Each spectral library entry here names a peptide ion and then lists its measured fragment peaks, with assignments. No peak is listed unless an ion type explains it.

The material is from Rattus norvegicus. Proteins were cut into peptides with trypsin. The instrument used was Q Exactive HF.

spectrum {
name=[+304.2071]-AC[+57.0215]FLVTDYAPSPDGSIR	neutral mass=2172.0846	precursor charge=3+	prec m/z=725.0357
(120.081,20%) "imm. F"
(136.076,27%) "imm. Y"
(141.102,2%) "int AP-CO"
(157.097,4%) "int PS-CO"
(169.097,2%) "int AP"
(175.119,6%) "y1"
(183.113,2%) "int VT-H2O"
(185.092,4%) "int PS"
(201.123,2%) "int VT"
(217.082,4%) "int TD"
(305.214,2%) "whole tag"
(376.251,5%) "b1"
(380.145,3%) "int TDY"
(432.256,29%) "y4"
(536.282,20%) "b2"
(547.284,4%) "y5"
(627.310,2%) "y6-NH3"
(644.336,24%) "y6"
(655.355,8%) "a3"
(683.351,67%) "b3"
(731.368,11%) "y7"
(768.439,6%) "a4"
(796.434,74%) "b4"
(810.410,4%) "y8-H2O"
(811.394,4%) "y8-NH3"
(828.421,100%) "y8"
(895.503,20%) "b5"
(899.458,19%) "y9"
(978.540,3%) "b6-H2O"
(996.550,7%) "b6"
(1062.521,13%) "y10"
(1111.578,25%) "b7"
(1177.548,7%) "y11"
(1274.640,2%) "b8"
(1278.596,10%) "y12"
(1377.666,2%) "y13"
}
How sure: confident, 99%

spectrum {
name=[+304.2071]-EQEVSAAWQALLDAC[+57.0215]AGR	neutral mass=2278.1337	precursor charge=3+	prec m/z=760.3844
(158.092,2%) "y1-NH3"
(159.077,3%) "int SA"
(159.092,68%) "imm. W"
(172.108,3%) "int QA-CO"
(175.119,5%) "y1"
(200.103,3%) "int QA"
(230.114,2%) "int SAA"
(230.129,3%) "int AW-CO"
(232.075,2%) "int AC[+57.0215]"
(232.141,4%) "y2"
(258.124,6%) "int AW"
(286.150,2%) "y3-NH3"
(303.178,5%) "y3"
(313.187,2%) "int QAL"
(315.145,12%) "int WQ"
(386.183,7%) "int AWQ"
(434.257,8%) "b1"
(446.182,2%) "y4-NH3"
(457.219,2%) "int AAWQ"
(463.208,8%) "y4"
(534.245,43%) "y5"
(562.316,14%) "b2"
(632.245,2%) "y6-NH3"
(649.272,40%) "y6"
(663.363,4%) "a3"
(691.358,58%) "b3"
(762.356,45%) "y7"
(762.428,3%) "a4"
(772.416,3%) "b4-H2O"
(790.427,36%) "b4"
(859.448,46%) "b5-H2O"
(875.440,44%) "y8"
(877.458,31%) "b5"
(920.501,3%) "a6"
(930.485,33%) "b6-H2O"
(946.478,66%) "y9"
(948.496,39%) "b6"
(991.535,4%) "a7"
(1001.524,2%) "b7-H2O"
(1019.533,100%) "b7"
(1056.525,7%) "y10-H2O"
(1057.510,14%) "y10-NH3"
(1074.537,30%) "y10"
(1177.615,3%) "a8"
(1205.613,19%) "b8"
(1260.616,18%) "y11"
(1331.654,6%) "y12"
(1333.673,4%) "b9"
(1404.709,16%) "b10"
(1489.723,3%) "y14"
}
How sure: confident, 99%

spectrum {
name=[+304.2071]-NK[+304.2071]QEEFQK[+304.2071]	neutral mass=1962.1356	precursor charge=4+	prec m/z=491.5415
(120.081,100%) "imm. F"
(241.082,14%) "int EE-H2O"
(259.093,4%) "int EE"
(276.134,5%) "int FQ"
(305.215,35%) "whole tag"
(419.257,20%) "b1"
(451.320,92%) "y1"
(561.368,11%) "y2-H2O"
(562.352,45%) "y2-NH3"
(579.379,39%) "y2"
(709.420,4%) "y3-NH3"
(726.447,19%) "y3"
(823.565,14%) "a2"
(851.560,79%) "b2"
(951.623,14%) "a3"
(979.618,61%) "b3"
(1080.666,17%) "a4"
(1091.635,6%) "b4-NH3"
(1108.661,76%) "b4"
(1209.709,27%) "a5"
(1220.680,6%) "b5-NH3"
(1237.703,88%) "b5"
(1356.777,7%) "a6"
(1384.771,7%) "b6"
}
How sure: confident, 99%

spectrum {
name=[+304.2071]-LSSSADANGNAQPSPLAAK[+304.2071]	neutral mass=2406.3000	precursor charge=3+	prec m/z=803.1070
(157.097,6%) "int PS-CO"
(167.082,4%) "int PS-H2O"
(172.072,6%) "int NG"
(183.149,15%) "int PL-CO"
(185.092,6%) "int PS"
(186.087,5%) "int AN"
(200.103,3%) "int AQ"
(211.144,10%) "int PL"
(243.109,7%) "int ANG"
(282.181,9%) "int PLA"
(305.215,5%) "whole tag"
(357.152,5%) "int ANGN"
(395.229,5%) "int PSPL"
(418.299,16%) "b1"
(451.320,34%) "y1"
(466.266,4%) "int PSPLA"
(505.331,10%) "b2"
(522.357,46%) "y2"
(574.350,3%) "b3-H2O"
(592.363,10%) "b3"
(593.395,57%) "y3"
(661.384,11%) "b4-H2O"
(679.395,18%) "b4"
(706.479,14%) "y4"
(722.438,4%) "a5"
(732.421,11%) "b5-H2O"
(750.432,25%) "b5"
(847.448,5%) "b6-H2O"
(865.459,68%) "b6"
(890.563,16%) "y6"
(936.496,42%) "b7"
(969.606,5%) "y7-H2O"
(987.616,100%) "y7"
(1033.516,4%) "b8-NH3"
(1050.539,25%) "b8"
(1097.664,7%) "y8-H2O"
(1098.649,5%) "y8-NH3"
(1107.561,37%) "b9"
(1204.578,7%) "b10-NH3"
(1221.604,17%) "b10"
(1275.615,16%) "b11-NH3"
(1292.641,58%) "b11"
(1392.706,3%) "a12"
(1403.674,10%) "b12-NH3"
(1420.701,14%) "b12"
}
How sure: confident, 99%

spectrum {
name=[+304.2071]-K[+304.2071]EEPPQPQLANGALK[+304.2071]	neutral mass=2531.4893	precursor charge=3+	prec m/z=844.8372
(198.124,3%) "int PQ-CO"
(226.119,12%) "int PQ"
(305.214,6%) "whole tag"
(323.172,5%) "int PPQ"
(339.203,7%) "int PQL"
(410.240,3%) "int PQLA"
(451.320,27%) "y1"
(548.283,3%) "int PPQPQ"
(564.404,18%) "y2"
(635.441,8%) "y3"
(692.463,20%) "y4"
(737.517,7%) "b1"
(789.480,3%) "y5-NH3"
(806.506,24%) "y5"
(860.517,3%) "y6-NH3"
(866.559,12%) "b2"
(877.543,27%) "y6"
(967.607,11%) "a3"
(990.627,15%) "y7"
(995.602,58%) "b3"
(1092.655,26%) "b4"
(1118.685,3%) "y8"
(1198.713,8%) "y9-NH3"
(1215.739,35%) "y9"
(1289.772,28%) "a6"
(1299.755,4%) "b6-H2O"
(1317.766,100%) "b6"
(1440.853,3%) "y11"
(1514.883,11%) "a8"
(1520.876,3%) "y12-NH3"
(1525.855,4%) "b8-NH3"
(1537.903,21%) "y12"
(1542.878,32%) "b8"
(1627.965,3%) "a9"
(1655.960,12%) "b9"
(1726.998,7%) "b10"
(1841.040,3%) "b11"
(1969.104,3%) "b13"
}
How sure: confident, 99%

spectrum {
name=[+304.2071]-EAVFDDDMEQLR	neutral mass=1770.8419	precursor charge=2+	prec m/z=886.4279
(120.081,2%) "imm. F"
(158.092,2%) "y1-NH3"
(175.119,10%) "y1"
(271.177,2%) "y2-NH3"
(288.203,2%) "y2"
(305.215,3%) "whole tag"
(389.149,1%) "int MEQ"
(399.235,1%) "y3-NH3"
(406.262,2%) "a1"
(416.262,7%) "y3"
(434.257,11%) "b1"
(477.300,1%) "a2"
(493.157,2%) "int FDDD"
(505.295,9%) "b2"
(545.305,2%) "y4"
(576.368,2%) "a3"
(604.363,12%) "b3"
(676.345,34%) "y5"
(751.432,4%) "b4"
(774.345,2%) "y6-NH3"
(791.372,26%) "y6"
(866.459,7%) "b5"
(889.373,2%) "y7-NH3"
(906.399,26%) "y7"
(981.485,5%) "b6"
(1004.402,1%) "y8-NH3"
(1021.427,4%) "y8"
(1096.513,15%) "b7"
(1168.495,11%) "y9"
(1227.553,3%) "b8"
(1267.564,6%) "y10"
(1338.600,15%) "y11"
(1356.596,5%) "b9"
(1484.655,2%) "b10"
(1771.850,100%) "precursor"
}
How sure: confident, 99%